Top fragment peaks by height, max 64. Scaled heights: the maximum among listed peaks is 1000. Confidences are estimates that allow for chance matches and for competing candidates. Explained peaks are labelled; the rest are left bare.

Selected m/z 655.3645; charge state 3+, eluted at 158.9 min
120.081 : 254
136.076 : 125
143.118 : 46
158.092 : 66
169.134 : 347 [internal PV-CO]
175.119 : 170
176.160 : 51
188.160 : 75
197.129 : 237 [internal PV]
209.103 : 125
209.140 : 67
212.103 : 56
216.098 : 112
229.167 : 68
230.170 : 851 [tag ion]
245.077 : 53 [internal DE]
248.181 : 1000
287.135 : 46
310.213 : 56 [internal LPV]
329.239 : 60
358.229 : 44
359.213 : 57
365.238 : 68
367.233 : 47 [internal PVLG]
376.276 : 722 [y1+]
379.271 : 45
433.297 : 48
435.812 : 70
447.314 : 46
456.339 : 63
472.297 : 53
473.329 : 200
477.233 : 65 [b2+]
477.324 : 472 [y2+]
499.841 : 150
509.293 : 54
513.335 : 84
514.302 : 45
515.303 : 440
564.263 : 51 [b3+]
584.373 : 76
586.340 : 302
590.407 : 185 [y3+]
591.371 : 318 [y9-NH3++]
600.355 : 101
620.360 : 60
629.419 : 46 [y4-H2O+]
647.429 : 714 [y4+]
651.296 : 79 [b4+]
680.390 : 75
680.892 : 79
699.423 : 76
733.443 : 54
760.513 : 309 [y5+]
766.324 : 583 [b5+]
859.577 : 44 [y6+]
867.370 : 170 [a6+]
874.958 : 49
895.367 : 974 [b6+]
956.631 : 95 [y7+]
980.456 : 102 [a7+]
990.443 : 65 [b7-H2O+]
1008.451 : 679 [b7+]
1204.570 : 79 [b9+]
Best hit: (tmt)-SC(cam)SSDELPVLGLTK(tmt), probability 0.99
PTMs: a TMT 6/10/11-plex tag on the N-terminus, carbamidomethylation on C2 and a TMT 6/10/11-plex tag on K14; Formula: C79[13C]8H148N18[15N]2O28S; Calculated mass: 1963.0702 Da; Bond coverage: 12 of 13; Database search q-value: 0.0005; From protein: Galectin-3-binding protein (LGALS3BP, Q08380); Precursor neutral mass: 1963.072 Da; Specificity: one end was not made by the enzyme; Order not shown by the fragments: S1-C2

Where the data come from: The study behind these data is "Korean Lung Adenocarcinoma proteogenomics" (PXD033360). The material is from Homo sapiens. Sample details: material: lung tissue; clinical group: never-smoker lung adenocarcinoma without EGFR or ALK alteration; extract: tryptic peptides, high-pH reversed-phase fraction, global proteome; fraction: 20. Protease for the digest: trypsin. Fragmentation was carried out by HCD, with Q Exactive as the instrument.